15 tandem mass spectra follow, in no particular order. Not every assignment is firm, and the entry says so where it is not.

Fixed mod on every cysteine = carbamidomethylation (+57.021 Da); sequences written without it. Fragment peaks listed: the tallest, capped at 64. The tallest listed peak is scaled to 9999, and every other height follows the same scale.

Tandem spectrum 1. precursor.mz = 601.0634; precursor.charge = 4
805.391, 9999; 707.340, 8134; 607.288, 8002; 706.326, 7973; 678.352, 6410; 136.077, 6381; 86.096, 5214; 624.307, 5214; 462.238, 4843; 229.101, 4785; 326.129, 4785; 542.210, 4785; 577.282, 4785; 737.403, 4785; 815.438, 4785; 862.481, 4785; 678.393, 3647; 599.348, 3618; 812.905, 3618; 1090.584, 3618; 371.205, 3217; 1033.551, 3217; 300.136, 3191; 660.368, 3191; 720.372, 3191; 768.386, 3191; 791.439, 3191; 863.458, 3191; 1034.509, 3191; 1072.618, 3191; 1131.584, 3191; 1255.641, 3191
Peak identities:
y5 577.282
y6 +E 706.326
y7 +V 805.391
y10 +VNL 1131.584
b3 +NNA 300.136
b6 +PVQ 624.307
b7 +I 737.403
b6-NH3 607.288
b7-NH3 720.372
imm. L/I 86.096
imm. Y 136.077
Top candidate: NNAPVQILQEYVNLVEDVDTK (prob. 90%)
Theoretical neutral mass: 2400.2173 Da; Order taken from the database: N1-A3, P4-Q6, L8-Y11, V12-L14, D17-K21

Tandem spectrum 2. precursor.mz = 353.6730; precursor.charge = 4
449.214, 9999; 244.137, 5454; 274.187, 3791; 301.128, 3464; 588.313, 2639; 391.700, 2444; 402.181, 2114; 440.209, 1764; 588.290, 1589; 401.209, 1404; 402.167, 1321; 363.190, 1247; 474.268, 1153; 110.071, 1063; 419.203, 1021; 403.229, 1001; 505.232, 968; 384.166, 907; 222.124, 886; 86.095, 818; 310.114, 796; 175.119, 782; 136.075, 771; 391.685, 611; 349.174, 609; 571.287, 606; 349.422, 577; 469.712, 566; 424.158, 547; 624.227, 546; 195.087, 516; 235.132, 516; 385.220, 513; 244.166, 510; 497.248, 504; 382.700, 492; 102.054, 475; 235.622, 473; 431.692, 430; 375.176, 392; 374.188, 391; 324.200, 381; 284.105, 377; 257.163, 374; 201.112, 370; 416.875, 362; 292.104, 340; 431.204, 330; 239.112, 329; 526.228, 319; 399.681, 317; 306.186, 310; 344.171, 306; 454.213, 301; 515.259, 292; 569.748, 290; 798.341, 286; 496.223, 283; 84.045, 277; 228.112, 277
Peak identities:
y1 +R 175.119
y3 +PE 401.209
y3++ 201.112
y4 +N 515.259
b7 798.341
b7++ 399.681
b8++ +V 449.214
y4-H2O 497.248
y10-H2O++ 588.290
b8-H2O++ 440.209
p-H2O++++ 349.174
p-NH3++++ 349.422
imm. E-H2O 84.045
imm. E 102.054
imm. H 110.071
Top candidate: AFHNEAQVNPER (prob. 80%)

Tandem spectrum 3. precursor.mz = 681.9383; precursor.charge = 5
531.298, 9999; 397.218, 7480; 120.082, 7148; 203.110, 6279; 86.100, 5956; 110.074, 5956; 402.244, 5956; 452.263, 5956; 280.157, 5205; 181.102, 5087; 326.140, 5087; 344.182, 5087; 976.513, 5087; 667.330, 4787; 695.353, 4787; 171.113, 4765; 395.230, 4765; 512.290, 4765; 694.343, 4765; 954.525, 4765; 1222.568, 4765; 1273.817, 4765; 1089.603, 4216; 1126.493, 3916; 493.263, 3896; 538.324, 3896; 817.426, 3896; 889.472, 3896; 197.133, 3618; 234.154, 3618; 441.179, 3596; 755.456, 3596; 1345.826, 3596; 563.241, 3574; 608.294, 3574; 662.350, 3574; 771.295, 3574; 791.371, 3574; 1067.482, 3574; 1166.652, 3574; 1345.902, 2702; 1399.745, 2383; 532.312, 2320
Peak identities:
y3 +LNR 402.244
y4 +E 531.298
y5 +Y 694.343
y10 1222.568
b3 +TEL 344.182
b17++ 954.525
b16-NH3++ 889.472
imm. L/I 86.100
imm. H 110.074
imm. F 120.082
Top candidate: TELLTLDPHNVDYLLGLFEPGDMQYELNR (prob. 60%)

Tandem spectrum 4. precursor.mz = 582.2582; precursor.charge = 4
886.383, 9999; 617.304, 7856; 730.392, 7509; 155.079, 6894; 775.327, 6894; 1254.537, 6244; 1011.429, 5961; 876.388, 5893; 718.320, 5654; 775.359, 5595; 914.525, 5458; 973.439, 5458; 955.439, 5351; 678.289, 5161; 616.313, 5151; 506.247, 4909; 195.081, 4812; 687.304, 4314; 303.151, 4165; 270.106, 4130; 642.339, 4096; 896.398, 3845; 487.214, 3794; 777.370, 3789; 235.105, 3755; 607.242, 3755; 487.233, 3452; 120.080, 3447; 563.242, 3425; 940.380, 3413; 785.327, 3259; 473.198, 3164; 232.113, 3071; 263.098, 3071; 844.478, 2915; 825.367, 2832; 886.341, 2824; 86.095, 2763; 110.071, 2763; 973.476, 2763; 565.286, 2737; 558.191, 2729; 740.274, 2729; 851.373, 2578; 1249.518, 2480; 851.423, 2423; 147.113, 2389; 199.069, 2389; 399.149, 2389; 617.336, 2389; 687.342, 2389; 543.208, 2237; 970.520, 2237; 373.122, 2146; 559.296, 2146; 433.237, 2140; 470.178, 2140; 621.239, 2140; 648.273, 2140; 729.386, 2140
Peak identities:
y1 +K 147.113
y4 +CQA 506.247
y6 +PD 718.320
y7 +G 775.327
y8 +T 876.388
y9 +P 973.439
y9++ 487.233
b6 648.273
b7 +H 785.327
y9-H2O 955.439
internal PGED 399.149
imm. H 110.071
imm. F 120.080
Top candidate: NEDFAAHPGEDAVPTGPDCQAK (prob. 90%)
Theoretical neutral mass: 2324.9968 Da; Order taken from the database: N1-A6, P8-V13, P17-D18, C19-A21

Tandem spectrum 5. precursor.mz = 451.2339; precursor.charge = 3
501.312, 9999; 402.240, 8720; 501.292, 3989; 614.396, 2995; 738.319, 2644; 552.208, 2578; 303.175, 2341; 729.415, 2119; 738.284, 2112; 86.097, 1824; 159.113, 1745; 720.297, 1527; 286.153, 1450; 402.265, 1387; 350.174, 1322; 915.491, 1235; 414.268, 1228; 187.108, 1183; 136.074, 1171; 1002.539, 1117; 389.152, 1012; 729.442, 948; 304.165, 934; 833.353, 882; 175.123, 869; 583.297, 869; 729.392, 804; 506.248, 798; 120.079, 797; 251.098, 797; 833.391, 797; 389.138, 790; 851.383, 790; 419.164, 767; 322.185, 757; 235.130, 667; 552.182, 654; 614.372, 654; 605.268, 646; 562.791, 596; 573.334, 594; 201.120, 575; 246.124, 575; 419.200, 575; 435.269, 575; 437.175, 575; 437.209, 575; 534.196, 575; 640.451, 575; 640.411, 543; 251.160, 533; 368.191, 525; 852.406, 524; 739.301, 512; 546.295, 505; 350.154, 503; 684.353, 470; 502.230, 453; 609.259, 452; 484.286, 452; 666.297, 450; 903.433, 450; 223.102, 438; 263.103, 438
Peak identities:
y2 +QR 303.175
y3 +V 402.240
y4 +V 501.312
y4++ 251.160
y5 +I 614.396
y6 +D 729.415
y7 +W 915.491
y8 +S 1002.539
y9++ +Y 583.297
b2 +SV 187.108
b3 +Y 350.174
b4 +S 437.209
b6 +WD 738.319
b7 +I 851.383
y2-NH3 286.153
y4-NH3 484.286
b4-H2O 419.200
b5-H2O 605.268
b6-H2O 720.297
b7-H2O 833.391
a2 159.113
internal SWDI 502.230
internal YSWD 552.208
imm. L/I 86.097
imm. Y 136.074
Top candidate: SVYSWDIVVQR (prob. 99%)
Theoretical neutral mass: 1350.6932 Da; Order taken from the database: S1-V2, Q10-R11

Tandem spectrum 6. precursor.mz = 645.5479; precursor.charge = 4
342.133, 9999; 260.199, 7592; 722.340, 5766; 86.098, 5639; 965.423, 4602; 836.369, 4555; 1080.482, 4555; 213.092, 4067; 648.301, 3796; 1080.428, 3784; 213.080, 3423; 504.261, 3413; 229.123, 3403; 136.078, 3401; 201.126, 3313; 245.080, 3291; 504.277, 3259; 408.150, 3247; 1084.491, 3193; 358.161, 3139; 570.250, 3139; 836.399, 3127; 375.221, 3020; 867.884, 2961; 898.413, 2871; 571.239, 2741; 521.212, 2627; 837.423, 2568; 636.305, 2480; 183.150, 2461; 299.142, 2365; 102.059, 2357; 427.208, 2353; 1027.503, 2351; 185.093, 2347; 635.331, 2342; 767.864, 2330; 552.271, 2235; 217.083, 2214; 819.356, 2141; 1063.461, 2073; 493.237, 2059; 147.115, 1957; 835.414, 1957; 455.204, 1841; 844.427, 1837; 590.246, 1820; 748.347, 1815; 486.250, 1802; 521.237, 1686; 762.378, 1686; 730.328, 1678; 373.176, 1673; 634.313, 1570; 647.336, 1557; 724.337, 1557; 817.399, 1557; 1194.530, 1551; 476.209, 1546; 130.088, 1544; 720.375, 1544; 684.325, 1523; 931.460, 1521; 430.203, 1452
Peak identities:
y1 +K 147.115
y2 +I 260.199
y3 +D 375.221
y4 +E 504.261
y6 +SM 722.340
y7 +N 836.369
y8 +E 965.423
b3 +LDE 358.161
b5 +YL 634.313
b6 +N 748.347
y1-NH3 130.088
y4-H2O 486.250
y7-NH3 819.356
b6-H2O 730.328
b9-H2O 1027.503
a2 201.126
imm. L/I 86.098
imm. Y 136.078
Top candidate: LDEYLNSPLPDEIDENSMEDIK (prob. 90%)
Theoretical neutral mass: 2578.1632 Da; Order taken from the database: L1-E3, Y4-L5, S7-D14, S17-M18

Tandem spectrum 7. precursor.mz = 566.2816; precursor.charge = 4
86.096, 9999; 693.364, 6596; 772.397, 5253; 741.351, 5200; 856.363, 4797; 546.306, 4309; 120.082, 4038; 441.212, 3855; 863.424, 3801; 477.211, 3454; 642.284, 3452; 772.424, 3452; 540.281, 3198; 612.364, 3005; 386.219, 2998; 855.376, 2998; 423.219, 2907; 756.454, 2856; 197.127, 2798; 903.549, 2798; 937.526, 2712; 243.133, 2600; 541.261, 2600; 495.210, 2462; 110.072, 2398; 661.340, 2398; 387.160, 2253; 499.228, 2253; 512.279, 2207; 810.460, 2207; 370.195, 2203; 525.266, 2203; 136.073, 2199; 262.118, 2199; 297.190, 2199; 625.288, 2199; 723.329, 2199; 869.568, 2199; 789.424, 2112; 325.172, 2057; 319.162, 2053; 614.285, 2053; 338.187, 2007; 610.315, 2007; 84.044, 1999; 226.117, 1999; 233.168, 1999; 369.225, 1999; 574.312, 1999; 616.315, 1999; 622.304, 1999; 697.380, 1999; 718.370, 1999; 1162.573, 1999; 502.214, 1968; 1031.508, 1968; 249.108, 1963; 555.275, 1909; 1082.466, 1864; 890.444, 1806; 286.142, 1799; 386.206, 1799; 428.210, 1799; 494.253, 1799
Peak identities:
y5 574.312
y7 +SQ 789.424
y8 +T 890.444
b2 +EI 243.133
b4 +HD 495.210
b5 +F 642.284
b6 +V 741.351
y7-NH3 772.397
y7-H2O++ 386.206
b4-H2O 477.211
b6-H2O 723.329
a5 614.285
internal QGEL 428.210
internal HDFV 499.228
imm. E-H2O 84.044
imm. L/I 86.096
imm. H 110.072
imm. F 120.082
Top candidate: EIHDFVLEQFNTSQGELQK (prob. 90%)
Theoretical neutral mass: 2261.0964 Da; Order taken from the database: E1-I2, H3-D4, L7-N11, S13-Q14, G15-K19

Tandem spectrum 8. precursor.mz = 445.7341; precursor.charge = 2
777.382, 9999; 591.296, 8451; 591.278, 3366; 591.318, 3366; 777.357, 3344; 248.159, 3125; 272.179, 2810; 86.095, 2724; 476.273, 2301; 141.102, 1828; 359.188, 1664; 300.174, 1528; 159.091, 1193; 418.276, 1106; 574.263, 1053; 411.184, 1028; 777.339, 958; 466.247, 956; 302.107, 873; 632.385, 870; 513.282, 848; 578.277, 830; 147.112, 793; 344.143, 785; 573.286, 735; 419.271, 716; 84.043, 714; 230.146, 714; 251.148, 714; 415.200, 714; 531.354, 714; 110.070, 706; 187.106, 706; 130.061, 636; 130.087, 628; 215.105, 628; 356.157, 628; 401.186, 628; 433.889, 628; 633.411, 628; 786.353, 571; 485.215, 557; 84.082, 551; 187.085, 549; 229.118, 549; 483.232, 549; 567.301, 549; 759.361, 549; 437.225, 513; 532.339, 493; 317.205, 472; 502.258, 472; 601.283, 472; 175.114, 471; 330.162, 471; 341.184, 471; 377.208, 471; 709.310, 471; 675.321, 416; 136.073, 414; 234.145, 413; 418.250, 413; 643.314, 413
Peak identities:
y1 +K 147.112
y2 +T 248.159
y3 +E 377.208
y4 +V 476.273
y5 +D 591.296
y6 +W 777.382
b2 +IW 300.174
b3 +D 415.200
b5 +VE 643.314
y1-NH3 130.087
y2-H2O 230.146
y3-H2O 359.188
y5-H2O 573.286
y5-NH3 574.263
y6-H2O 759.361
a2 272.179
p-NH3++ 437.225
internal DV 215.105
internal VE 229.118
internal WDV 401.186
imm. K-NH3 84.082
imm. L/I 86.095
imm. W 159.091
Top candidate: IWDVETK (prob. 99%)
Theoretical neutral mass: 889.4545 Da; Order taken from the database: none

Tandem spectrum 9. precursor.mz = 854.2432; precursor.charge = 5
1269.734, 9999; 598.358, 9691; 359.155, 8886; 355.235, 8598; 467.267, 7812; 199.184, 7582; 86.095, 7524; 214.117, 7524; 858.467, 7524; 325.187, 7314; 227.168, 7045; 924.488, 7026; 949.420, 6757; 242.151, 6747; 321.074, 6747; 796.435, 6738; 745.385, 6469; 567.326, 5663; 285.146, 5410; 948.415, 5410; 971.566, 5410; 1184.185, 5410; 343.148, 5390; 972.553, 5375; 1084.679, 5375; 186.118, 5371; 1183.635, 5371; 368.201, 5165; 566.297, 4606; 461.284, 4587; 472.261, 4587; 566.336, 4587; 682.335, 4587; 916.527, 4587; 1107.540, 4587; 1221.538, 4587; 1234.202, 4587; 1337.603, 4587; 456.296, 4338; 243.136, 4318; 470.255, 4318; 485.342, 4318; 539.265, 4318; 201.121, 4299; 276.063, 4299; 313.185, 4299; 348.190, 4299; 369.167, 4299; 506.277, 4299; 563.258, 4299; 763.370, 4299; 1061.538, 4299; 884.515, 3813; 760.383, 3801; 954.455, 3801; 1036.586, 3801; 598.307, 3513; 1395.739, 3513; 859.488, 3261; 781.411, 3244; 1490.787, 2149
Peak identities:
y3 +NSK 348.190
y6 +FHL 745.385
y7 +L 858.467
y8 +L 971.566
y11 +GQL 1269.734
y21++ 1183.635
b4 355.235
b8 948.415
b10 +IC 1221.538
a2 199.184
internal LGA 242.151
internal VNV 313.185
internal TQE 359.155
imm. L/I 86.095
Top candidate: LLGALCCCICDPGVNVVTQEIKPAESLGQLLLFHLNSK (prob. 60%)

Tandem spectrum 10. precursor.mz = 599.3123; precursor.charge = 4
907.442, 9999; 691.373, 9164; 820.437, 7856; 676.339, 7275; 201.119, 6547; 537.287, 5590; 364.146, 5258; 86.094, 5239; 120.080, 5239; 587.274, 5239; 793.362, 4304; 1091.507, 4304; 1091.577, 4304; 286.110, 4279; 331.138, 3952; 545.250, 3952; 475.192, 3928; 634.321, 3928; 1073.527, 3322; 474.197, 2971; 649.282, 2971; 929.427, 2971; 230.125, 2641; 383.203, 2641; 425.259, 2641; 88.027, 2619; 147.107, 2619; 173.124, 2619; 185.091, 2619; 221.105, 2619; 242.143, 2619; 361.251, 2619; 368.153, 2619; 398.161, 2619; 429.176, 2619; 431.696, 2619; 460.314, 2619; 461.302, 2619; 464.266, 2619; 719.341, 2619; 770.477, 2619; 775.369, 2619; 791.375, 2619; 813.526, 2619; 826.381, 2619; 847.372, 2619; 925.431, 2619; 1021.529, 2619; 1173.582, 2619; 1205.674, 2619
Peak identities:
y3 +TLK 361.251
y4 +V 460.314
y6 +CA 691.373
y7 +E 820.437
y8 +S 907.442
y10 +AL 1091.577
b6 676.339
b10 1091.507
y10-H2O++ 537.287
b4-H2O 474.197
b4-NH3 475.192
b5-H2O 587.274
imm. L/I 86.094
imm. F 120.080
Top candidate: QTFDLADAQTVLALSECAVTLK (prob. 90%)
Theoretical neutral mass: 2393.2148 Da; Order taken from the database: Q1-A6, D7-T10, V11-L12, A13-L14, C17-A18, T20-K22

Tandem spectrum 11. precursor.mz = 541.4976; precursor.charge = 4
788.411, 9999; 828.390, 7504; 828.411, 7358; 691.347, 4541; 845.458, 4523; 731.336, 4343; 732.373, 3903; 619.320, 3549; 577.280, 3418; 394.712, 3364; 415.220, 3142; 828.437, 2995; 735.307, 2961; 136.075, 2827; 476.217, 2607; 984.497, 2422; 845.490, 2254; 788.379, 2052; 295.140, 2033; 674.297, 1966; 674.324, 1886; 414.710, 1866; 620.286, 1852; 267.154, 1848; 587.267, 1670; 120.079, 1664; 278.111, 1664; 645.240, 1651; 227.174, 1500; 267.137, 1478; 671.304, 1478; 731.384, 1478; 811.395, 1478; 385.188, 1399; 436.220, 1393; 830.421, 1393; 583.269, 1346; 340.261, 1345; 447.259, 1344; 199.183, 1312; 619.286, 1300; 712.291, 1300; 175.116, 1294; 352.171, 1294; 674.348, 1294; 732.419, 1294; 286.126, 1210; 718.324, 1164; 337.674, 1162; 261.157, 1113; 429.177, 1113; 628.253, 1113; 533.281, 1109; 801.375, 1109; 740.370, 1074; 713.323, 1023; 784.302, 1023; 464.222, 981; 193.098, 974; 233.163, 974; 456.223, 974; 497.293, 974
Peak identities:
y1 +R 175.116
y3 +WD 476.217
y4 +T 577.280
y5 +P 674.324
y6 +G 731.336
y7 +P 828.390
y7++ 414.710
y9 +GV 984.497
b4 429.177
b6 +SE 645.240
y6-H2O 713.323
b8-NH3 784.302
internal GYG 278.111
imm. Y 136.075
Top candidate: AENNSEVGASGYGVPGPTWDR (prob. 90%)
Theoretical neutral mass: 2161.9665 Da; Order taken from the database: A1-N4, S5-E6, V7-Y12, G13-V14, W19-D20

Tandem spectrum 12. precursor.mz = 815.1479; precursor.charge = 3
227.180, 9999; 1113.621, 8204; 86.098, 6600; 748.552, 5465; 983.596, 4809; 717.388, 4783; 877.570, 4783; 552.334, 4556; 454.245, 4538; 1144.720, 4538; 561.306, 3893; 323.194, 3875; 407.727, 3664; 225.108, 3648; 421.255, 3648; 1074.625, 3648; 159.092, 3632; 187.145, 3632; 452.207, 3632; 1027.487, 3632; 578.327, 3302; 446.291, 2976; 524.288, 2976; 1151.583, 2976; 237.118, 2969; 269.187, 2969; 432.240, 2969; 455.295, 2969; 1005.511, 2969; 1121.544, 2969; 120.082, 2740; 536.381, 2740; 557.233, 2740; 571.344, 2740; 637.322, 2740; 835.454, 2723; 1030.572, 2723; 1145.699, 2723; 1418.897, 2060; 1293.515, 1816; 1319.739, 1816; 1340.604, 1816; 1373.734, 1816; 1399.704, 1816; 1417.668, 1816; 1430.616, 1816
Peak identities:
y5 561.306
y7 +GV 717.388
y8++ +P 407.727
y11 +SLV 1113.621
b5 536.381
b8 +VLE 877.570
b11 +PGL 1144.720
internal PGLW 454.245
imm. L/I 86.098
imm. W 159.092
Top candidate: LLVPLVLEPGLWSLVPGVDTVAR (prob. 90%)
Theoretical neutral mass: 2442.4250 Da; Order taken from the database: L1-L5, V6-E8, P9-L11, S13-V15, G17-V18, D19-R23

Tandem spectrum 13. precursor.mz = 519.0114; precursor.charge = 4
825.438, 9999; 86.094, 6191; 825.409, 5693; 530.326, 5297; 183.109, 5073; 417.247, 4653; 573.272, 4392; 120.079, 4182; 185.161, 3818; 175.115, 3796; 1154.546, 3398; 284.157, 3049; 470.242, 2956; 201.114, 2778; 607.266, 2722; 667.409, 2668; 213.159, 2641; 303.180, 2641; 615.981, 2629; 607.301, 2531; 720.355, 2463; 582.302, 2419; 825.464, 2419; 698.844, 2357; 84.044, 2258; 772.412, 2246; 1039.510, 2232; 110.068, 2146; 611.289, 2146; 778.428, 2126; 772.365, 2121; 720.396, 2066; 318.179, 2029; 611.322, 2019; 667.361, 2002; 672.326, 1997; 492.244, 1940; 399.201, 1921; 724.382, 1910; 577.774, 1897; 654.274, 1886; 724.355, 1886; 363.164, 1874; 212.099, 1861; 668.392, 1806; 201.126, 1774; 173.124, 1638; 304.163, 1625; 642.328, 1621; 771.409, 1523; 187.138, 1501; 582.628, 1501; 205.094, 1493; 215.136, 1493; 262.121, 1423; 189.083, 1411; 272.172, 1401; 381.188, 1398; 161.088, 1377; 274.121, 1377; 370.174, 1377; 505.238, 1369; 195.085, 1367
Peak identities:
y2 +ER 304.163
y3 +L 417.247
y4 +L 530.326
y8 1039.510
y9 +D 1154.546
y9++ 577.774
y11++ +NK 698.844
b13++ 772.365
y6-NH3 778.428
a2 201.126
internal FNKD 505.238
imm. E-H2O 84.044
imm. L/I 86.094
imm. F 120.079
Top candidate: EVTSLFNKDDEQHLLER (prob. 90%)
Theoretical neutral mass: 2072.0174 Da; Order taken from the database: E1-F6, N7-K8, D10-H13, E16-R17

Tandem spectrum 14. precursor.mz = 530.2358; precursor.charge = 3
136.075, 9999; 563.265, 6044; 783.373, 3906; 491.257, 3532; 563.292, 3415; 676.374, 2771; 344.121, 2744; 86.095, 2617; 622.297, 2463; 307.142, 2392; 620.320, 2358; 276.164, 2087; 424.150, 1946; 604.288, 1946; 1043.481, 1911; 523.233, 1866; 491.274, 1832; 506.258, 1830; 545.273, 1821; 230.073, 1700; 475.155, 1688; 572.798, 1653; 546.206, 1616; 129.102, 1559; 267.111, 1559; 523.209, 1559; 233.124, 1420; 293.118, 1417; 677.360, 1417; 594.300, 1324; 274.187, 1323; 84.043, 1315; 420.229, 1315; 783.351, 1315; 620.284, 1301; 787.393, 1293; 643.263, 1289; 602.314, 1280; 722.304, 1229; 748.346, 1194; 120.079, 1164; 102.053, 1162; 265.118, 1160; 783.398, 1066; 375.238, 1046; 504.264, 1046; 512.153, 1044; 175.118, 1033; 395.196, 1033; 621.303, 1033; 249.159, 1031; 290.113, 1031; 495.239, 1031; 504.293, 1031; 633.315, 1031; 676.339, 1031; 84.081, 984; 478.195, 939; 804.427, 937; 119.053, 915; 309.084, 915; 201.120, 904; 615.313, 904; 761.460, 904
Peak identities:
y2 +CK 307.142
y3 +L 420.229
y4 +A 491.257
y6 +YE 783.373
y8 +PY 1043.481
b2 +DN 230.073
b3 +N 344.121
b4 +M 475.155
b5 +A 546.206
b6 +P 643.263
y1-H2O 129.102
y2-NH3 290.113
imm. K-NH3 84.081
imm. L/I 86.095
imm. Y 136.075
Top candidate: DNNMAPYYEALCK (prob. 90%)
Theoretical neutral mass: 1587.6698 Da; Order taken from the database: D1-N2, Y8-E9, C12-K13

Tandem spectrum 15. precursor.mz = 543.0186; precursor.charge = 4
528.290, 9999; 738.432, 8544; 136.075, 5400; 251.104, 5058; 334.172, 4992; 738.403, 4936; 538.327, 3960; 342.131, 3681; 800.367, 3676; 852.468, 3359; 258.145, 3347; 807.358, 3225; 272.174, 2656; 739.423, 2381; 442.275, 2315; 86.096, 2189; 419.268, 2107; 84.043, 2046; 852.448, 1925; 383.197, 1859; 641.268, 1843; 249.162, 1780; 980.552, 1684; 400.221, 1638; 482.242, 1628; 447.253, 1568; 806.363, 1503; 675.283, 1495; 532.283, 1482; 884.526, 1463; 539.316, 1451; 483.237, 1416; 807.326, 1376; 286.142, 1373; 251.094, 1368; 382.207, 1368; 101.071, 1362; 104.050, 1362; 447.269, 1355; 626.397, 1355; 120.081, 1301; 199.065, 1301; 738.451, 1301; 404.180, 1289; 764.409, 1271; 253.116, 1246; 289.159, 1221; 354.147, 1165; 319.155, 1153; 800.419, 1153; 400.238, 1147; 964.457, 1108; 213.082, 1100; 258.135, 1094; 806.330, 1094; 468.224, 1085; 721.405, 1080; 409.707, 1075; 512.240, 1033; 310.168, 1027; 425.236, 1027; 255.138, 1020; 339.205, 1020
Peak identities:
y2 +PR 272.174
y3 +Q 400.238
y4 +Q 528.290
y6 +PL 738.432
y7 +N 852.468
b3 +VAY 334.172
b4 +I 447.253
y3-NH3 383.197
y6-NH3 721.405
a4 419.268
internal PLQ 339.205
internal PDE 342.131
internal QQNP 468.224
imm. L/I 86.096
imm. Q 101.071
imm. Y 136.075
Top candidate: VAYIPDEMAAQQNPLQQPR (prob. 90%)
Theoretical neutral mass: 2168.0684 Da; Order taken from the database: V1-Y3, P5-Q12, P14-L15, P18-R19

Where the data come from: The sample was sourced from Homo sapiens. The proteins had been digested by trypsin. Spectra were acquired on TripleTOF 5600.